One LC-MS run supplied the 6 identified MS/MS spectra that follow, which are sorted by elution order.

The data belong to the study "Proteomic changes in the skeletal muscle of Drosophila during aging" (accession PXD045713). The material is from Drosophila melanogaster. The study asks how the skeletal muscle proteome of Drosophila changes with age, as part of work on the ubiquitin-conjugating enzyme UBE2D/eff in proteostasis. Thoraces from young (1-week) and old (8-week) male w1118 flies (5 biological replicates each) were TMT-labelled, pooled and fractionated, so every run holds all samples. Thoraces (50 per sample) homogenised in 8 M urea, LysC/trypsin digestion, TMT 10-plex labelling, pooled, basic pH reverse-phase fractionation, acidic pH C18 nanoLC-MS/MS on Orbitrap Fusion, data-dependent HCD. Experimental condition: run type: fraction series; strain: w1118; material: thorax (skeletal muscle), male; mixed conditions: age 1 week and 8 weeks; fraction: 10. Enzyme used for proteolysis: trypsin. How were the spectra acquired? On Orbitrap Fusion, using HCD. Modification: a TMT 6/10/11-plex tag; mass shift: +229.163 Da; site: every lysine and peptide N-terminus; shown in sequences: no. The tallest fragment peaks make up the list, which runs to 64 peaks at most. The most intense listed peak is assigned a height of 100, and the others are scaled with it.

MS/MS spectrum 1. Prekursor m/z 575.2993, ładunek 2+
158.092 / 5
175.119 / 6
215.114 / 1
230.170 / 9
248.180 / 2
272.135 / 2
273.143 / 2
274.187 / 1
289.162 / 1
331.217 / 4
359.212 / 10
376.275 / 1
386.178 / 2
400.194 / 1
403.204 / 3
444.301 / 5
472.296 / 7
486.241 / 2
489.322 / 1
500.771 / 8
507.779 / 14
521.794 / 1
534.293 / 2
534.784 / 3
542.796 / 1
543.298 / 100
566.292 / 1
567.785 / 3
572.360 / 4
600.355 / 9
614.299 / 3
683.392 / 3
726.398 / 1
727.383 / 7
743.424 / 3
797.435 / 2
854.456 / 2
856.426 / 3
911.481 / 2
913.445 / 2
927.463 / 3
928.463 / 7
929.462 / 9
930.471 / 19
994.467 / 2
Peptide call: EIQM(ox)NGGR [99%]
Assignments: y1 = 175.119, y3 = 289.162, y4 = 403.204, b1 = 359.212, b2 = 472.296, b3 = 600.355, y1-NH3 = 158.092, y2-NH3 = 215.114, y3-NH3 = 272.135, y4-NH3 = 386.178, y5-CH4SO = 486.241, y6-CH4SO = 614.299, y7-CH4SO = 727.383, b4-CH4SO = 683.392, b5-CH4SO = 797.435, b6-CH4SO = 854.456, b7-CH4SO = 911.481, a1 = 331.217, a2 = 444.301, a3 = 572.360, precursor-CH4SO²⁺ = 543.298, precursor-H2O²⁺ = 566.292, cleaved tag = 230.170

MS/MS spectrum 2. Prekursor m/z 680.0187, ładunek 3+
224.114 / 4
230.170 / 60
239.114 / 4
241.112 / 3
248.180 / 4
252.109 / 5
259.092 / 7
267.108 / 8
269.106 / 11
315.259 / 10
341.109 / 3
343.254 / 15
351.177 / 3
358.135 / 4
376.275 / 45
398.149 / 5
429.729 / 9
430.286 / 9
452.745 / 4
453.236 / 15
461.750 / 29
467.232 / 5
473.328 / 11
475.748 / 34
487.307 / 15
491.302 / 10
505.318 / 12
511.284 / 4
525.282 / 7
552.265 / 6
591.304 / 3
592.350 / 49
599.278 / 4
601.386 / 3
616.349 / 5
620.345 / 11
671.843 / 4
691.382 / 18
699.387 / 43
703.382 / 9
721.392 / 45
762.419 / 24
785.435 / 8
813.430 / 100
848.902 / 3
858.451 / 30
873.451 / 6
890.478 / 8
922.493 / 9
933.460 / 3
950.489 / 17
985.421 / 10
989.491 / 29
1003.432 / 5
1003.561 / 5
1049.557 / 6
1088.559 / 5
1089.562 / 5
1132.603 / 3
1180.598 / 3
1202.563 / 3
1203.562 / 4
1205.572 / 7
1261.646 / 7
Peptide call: ISGPDNHVMHESEK [99%]
Assignments: y1 = 376.275, y2 = 505.318, y3 = 592.350, y4 = 721.392, y5 = 858.451, y5²⁺ = 429.729, y6 = 989.491, y7 = 1088.559, b1 = 343.254, b2 = 430.286, b3 = 487.307, b5 = 699.387, b6 = 813.430, b7 = 950.489, b7²⁺ = 475.748, b8 = 1049.557, b8²⁺ = 525.282, b9 = 1180.598, y4-H2O = 703.382, b7-NH3 = 933.460, b7-NH3²⁺ = 467.232, a1 = 315.259, a6 = 785.435, a7 = 922.493, internal-NH-CO = 224.114, internal-HE-CO = 239.114, internal-MH-CO = 241.112, internal-NH = 252.109, internal-HE = 267.108, internal-MH = 269.106, internal-NHV = 351.177, internal-MHE = 398.149, cleaved tag = 230.170, y7+i = 1089.562

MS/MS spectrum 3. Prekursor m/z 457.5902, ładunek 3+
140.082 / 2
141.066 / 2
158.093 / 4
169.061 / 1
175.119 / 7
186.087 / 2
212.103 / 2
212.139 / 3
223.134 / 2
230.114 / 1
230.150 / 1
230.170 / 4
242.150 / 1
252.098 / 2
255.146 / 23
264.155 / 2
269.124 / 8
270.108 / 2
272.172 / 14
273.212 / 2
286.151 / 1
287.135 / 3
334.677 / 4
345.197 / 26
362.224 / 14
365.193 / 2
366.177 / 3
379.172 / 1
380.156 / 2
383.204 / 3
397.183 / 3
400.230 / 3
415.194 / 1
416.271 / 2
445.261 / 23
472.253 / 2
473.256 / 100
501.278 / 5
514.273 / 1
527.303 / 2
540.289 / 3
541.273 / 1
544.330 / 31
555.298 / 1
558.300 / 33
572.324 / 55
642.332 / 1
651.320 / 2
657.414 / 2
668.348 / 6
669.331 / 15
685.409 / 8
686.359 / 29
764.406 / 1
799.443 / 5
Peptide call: DQVLQGTQPR [99%]
Assignments: y1 = 175.119, y2 = 272.172, y3 = 400.230, y4 = 501.278, y5 = 558.300, y6 = 686.359, y7 = 799.443, b1 = 345.197, b2 = 473.256, b3 = 572.324, b4 = 685.409, y1-NH3 = 158.093, y2-NH3 = 255.146, y3-NH3 = 383.204, y5-H2O = 540.289, y5-NH3 = 541.273, y6-H2O = 668.348, y6-NH3 = 669.331, y6-H2O²⁺ = 334.677, b3-NH3 = 555.298, a2 = 445.261, a3 = 544.330, a4 = 657.414, internal-QG = 186.087, internal-TQ-H2O = 212.103, internal-TQ = 230.114, internal-LQ = 242.150, internal-QGT-H2O = 269.124, internal-QGT = 287.135, internal-QGTQ = 415.194, cleaved tag = 230.170

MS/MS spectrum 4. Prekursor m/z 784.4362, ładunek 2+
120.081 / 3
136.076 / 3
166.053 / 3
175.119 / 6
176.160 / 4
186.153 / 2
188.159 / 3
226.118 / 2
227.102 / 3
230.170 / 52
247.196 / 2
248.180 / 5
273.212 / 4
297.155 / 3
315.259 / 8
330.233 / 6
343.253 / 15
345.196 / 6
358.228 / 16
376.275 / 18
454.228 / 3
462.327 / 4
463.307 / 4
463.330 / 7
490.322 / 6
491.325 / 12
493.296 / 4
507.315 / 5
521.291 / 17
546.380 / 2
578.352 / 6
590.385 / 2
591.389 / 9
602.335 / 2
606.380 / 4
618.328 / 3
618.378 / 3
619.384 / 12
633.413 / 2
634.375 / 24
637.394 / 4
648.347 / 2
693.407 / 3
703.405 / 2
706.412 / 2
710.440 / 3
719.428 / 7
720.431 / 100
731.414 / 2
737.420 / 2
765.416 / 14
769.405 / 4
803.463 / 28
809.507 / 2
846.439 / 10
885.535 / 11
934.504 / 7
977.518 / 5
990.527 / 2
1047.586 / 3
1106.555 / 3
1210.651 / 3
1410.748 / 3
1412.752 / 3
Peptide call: QYLMPQAMK [90%]
Assignments: y1 = 376.275, y2 = 507.315, y3 = 578.352, y4 = 706.412, y5 = 803.463, y6 = 934.504, y7 = 1047.586, y8 = 1210.651, b1 = 358.228, b2 = 521.291, b3 = 634.375, b4 = 765.416, b6 = 990.527, y4-NH3²⁺ = 345.196, a1 = 330.233, a2 = 493.296, a3 = 606.380, a4 = 737.420, internal-PQA = 297.155, imm. Y = 136.076, cleaved tag = 230.170

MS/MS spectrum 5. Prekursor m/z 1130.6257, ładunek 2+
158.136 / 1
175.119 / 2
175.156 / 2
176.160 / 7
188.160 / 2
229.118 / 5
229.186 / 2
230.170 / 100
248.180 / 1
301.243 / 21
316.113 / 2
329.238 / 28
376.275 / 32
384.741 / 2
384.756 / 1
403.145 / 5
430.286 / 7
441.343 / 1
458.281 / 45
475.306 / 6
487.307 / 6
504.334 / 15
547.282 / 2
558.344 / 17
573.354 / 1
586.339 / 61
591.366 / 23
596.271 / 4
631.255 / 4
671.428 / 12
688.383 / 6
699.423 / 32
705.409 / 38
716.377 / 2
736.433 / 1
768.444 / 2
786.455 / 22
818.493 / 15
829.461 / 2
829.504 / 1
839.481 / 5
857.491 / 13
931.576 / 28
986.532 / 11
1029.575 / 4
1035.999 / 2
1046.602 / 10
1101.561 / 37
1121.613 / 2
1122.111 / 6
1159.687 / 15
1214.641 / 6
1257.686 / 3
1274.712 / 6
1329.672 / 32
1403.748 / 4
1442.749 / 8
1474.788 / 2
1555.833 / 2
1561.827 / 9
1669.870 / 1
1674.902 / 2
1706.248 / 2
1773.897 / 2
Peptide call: VEQISAEDIDLINSQK [99%]
Assignments: y1 = 376.275, y2 = 504.334, y3 = 591.366, y4 = 705.409, y5 = 818.493, y6 = 931.576, y7 = 1046.602, y8 = 1159.687, y9 = 1274.712, y10 = 1403.748, y11 = 1474.788, y12 = 1561.827, y13 = 1674.902, b1 = 329.238, b2 = 458.281, b3 = 586.339, b4 = 699.423, b5 = 786.455, b6 = 857.491, b7 = 986.532, b8 = 1101.561, b9 = 1214.641, b10 = 1329.672, b11 = 1442.749, b12 = 1555.833, b13 = 1669.870, y2-NH3 = 487.307, y3-H2O = 573.354, y4-NH3 = 688.383, y7-NH3 = 1029.575, y9-NH3 = 1257.686, b5-H2O = 768.444, b6-H2O = 839.481, a1 = 301.243, a2 = 430.286, a3 = 558.344, a4 = 671.428, precursor-H2O²⁺ = 1121.613, precursor-NH3²⁺ = 1122.111, internal-DI = 229.118, internal-AED = 316.113, internal-SAED = 403.145, cleaved tag = 230.170

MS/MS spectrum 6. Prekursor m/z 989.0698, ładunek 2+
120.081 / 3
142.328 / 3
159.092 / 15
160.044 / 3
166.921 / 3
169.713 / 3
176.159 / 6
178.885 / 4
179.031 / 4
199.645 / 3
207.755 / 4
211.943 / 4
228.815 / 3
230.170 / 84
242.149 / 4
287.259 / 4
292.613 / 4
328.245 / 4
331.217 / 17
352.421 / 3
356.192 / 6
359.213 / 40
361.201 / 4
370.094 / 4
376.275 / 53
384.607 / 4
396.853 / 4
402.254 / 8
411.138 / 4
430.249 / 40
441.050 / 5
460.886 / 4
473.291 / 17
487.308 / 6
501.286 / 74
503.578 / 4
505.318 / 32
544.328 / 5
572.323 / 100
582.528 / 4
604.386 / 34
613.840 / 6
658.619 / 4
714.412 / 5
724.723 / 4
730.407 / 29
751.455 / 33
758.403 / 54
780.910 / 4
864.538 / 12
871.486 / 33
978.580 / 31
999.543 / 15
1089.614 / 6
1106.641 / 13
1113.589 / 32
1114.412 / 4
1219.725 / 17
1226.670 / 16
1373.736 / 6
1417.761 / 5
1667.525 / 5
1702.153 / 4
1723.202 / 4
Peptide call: EAAAWLQNLFVEK [90%]
Assignments: y1 = 376.275, y2 = 505.318, y3 = 604.386, y4 = 751.455, y5 = 864.538, y6 = 978.580, y7 = 1106.641, y8 = 1219.725, b1 = 359.213, b2 = 430.249, b3 = 501.286, b4 = 572.323, b5 = 758.403, b6 = 871.486, b7 = 999.543, b8 = 1113.589, b9 = 1226.670, b10 = 1373.736, y2-H2O = 487.308, y7-NH3 = 1089.614, y10-NH3²⁺ = 730.407, a1 = 331.217, a2 = 402.254, a3 = 473.291, a4 = 544.328, internal-LQ = 242.149, internal-LQN = 356.192, imm. F = 120.081, imm. W = 159.092, cleaved tag = 230.170